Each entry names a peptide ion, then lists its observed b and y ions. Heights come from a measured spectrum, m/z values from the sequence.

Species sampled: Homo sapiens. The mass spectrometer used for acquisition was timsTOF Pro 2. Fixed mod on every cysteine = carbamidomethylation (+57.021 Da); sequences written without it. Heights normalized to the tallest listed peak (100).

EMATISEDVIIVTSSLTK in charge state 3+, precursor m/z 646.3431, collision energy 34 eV
433.175	41	b4
448.277	58	y4
535.309	43	y5
546.259	46	b5
633.291	27	b6
636.356	100	y6
735.425	68	y7
762.334	51	b7
848.509	79	y8
877.361	16	b8
961.593	37	y9
976.429	47	b9
1089.513	12	b10
1202.597	44	b11

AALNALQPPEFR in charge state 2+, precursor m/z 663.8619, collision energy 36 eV
322.187	17	y2
370.208	10	b4
441.246	38	b5
451.230	12	y3
548.283	15	y4
554.330	8	b6
645.336	100	y5
682.388	9	b7
773.394	32	y6
779.441	9	b8
876.494	14	b9
886.478	19	y7
957.515	29	y8
1005.536	7	b10
1071.558	12	y9

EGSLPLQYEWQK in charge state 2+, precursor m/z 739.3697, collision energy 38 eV
274.103	57	b3
387.187	32	b4
461.251	50	y3
484.240	44	b5
590.293	33	y4
725.383	24	b7
753.357	100	y5
881.415	47	y6
888.446	23	b8
994.499	45	y7
1091.552	75	y8
1203.568	21	b10
1204.636	10	y9

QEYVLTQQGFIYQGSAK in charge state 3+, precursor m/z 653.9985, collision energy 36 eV
258.108	32	b2
327.166	56	y6 2+
362.203	48	y4
421.172	77	b3
457.243	26	y8 2+
490.262	21	y5
520.240	54	b4
633.324	43	b5
653.325	100	y6
664.336	48	y12 2+
734.372	17	b6
766.409	73	y7
862.430	4	b7
913.478	33	y8
916.465	15	y16 2+
970.499	54	y9
990.489	25	b8
1047.510	25	b9
1098.558	33	y10
1194.579	4	b10
1226.616	31	y11

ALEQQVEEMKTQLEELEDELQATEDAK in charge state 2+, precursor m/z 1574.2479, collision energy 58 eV
314.171	69	b3
634.304	89	y6
762.363	81	y7
798.399	100	b7
1004.490	46	y9
1415.683	40	b12

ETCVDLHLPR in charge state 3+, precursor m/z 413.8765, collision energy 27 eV
261.661	61	y4 2+
272.172	62	y2
318.203	66	y5 2+
375.716	56	y6 2+
385.256	55	y3
425.251	44	y7 2+
505.266	53	y8 2+
522.315	67	y4
555.790	61	y9 2+
635.399	100	y5
750.426	26	y6
849.494	32	y7
1009.525	23	y8

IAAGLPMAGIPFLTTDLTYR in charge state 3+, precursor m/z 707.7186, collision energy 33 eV
426.271	77	b5
613.824	94	y10 2+
667.341	52	y5
768.389	100	y6
782.423	38	b9
869.436	62	y7
895.507	44	b10
982.520	38	y8
1129.589	29	y9
1139.628	9	b12
1226.642	57	y10

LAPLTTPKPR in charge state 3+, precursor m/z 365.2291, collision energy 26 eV
272.172	17	y2
282.181	19	b3
299.687	36	y5 2+
350.211	38	y6 2+
400.267	29	y3
406.753	27	y7 2+
455.279	31	y8 2+
497.319	40	y4
598.367	34	y5
699.415	100	y6
812.499	59	y7
909.552	29	y8

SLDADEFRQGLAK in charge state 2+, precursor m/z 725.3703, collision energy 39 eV
316.150	46	b3
502.214	100	b5
672.415	58	y6
778.325	38	b7
819.484	8	y7
934.427	46	b8
1063.553	53	y9
1119.506	73	b10
1134.590	41	y10
1232.591	47	b11
1249.617	39	y11
1303.628	85	b12